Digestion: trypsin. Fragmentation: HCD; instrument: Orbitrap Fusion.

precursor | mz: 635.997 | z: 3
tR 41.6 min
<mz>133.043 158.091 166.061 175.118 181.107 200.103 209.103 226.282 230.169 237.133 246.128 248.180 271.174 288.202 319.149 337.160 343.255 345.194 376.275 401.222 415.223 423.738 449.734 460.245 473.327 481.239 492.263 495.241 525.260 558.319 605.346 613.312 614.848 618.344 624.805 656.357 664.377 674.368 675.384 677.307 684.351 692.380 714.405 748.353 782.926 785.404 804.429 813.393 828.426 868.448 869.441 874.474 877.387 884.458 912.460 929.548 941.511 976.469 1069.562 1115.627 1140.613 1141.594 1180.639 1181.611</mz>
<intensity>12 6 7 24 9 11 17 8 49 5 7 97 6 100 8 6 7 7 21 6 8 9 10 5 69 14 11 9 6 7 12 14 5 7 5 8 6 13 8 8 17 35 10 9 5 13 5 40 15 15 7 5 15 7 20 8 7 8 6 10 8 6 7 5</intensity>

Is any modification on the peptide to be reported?
Reportable modification: yes; a TMT 6/10/11-plex tag on the N-terminus, carbamidomethylation on C6 and a TMT 6/10/11-plex tag on K12.

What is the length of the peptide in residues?
12 residues long.

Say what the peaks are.
y1 +K[+229.1629] 376.275; y2 +P 473.327; y4 +SD 675.384; y5 +E 804.429; b1 +[+229.1629]-D 345.194; b2 +F 492.263; b3 +L 605.346; b4 +S 692.380; b5++ +H 415.223; b6++ +C[+57.0215] 495.241; b4-H2O 674.368; immonium C(cam) 133.043; whole tag 230.169

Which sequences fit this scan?
[+229.1629]-DFLSHC[+57.0215]LESDPK[+229.1629]
Confidence: 0.99
Other candidates: none

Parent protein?
Mitogen-activated protein kinase kinase kinase 4 (MAP3K4, Q9Y6R4), residues 1576 to 1587.

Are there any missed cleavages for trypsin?
None present.